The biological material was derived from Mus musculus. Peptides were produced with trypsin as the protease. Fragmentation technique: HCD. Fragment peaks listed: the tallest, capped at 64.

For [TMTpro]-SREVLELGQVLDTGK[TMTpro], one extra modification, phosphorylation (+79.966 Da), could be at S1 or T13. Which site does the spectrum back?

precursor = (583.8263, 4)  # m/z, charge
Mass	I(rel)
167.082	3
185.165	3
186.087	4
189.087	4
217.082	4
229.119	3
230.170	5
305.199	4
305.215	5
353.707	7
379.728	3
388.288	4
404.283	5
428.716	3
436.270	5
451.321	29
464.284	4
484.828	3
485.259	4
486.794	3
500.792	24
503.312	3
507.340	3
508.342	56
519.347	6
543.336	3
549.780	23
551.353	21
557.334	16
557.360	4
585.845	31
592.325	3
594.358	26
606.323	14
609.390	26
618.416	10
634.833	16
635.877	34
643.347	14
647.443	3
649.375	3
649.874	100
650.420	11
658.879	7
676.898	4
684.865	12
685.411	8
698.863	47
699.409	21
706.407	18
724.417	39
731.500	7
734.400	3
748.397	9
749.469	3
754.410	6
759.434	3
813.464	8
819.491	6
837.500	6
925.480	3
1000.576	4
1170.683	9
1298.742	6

A modification at S1 accounts for y3 at 609.390, b9 2+ at 698.863 and y4 at 724.417, whereas one at T13 does not. S1 is the site: [TMTpro]-S[Phospho]REVLELGQVLDTGK[TMTpro].

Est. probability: 99%
Annotated peaks: int GQ = 186.087; int DT-CO = 189.087; int DT = 217.082; int EV = 229.119; y3 2+ = 305.199; cleaved tag = 305.215; y4-H2O 2+ = 353.707; b4-H3PO4 2+ = 379.728; b4 2+ = 428.716; b5-H3PO4 2+ = 436.270; y1 = 451.321; b5 2+ = 485.259; b6-H3PO4 2+ = 500.792; y2 = 508.342; b6 2+ = 549.780; b7-H3PO4 2+ = 557.334; b8-H3PO4 2+ = 585.845; b7 2+ = 606.323; y3 = 609.390; b8 2+ = 634.833; b9-H3PO4 2+ = 649.874; b9 2+ = 698.863; b10-H3PO4 2+ = 699.409; y4-H2O = 706.407; y4 = 724.417; b10 2+ = 748.397; b12-H3PO4 2+ = 813.464; y5-H2O = 819.491; y5 = 837.500; b6-H3PO4 = 1000.576; b8-H3PO4 = 1170.683; b9-H3PO4 = 1298.742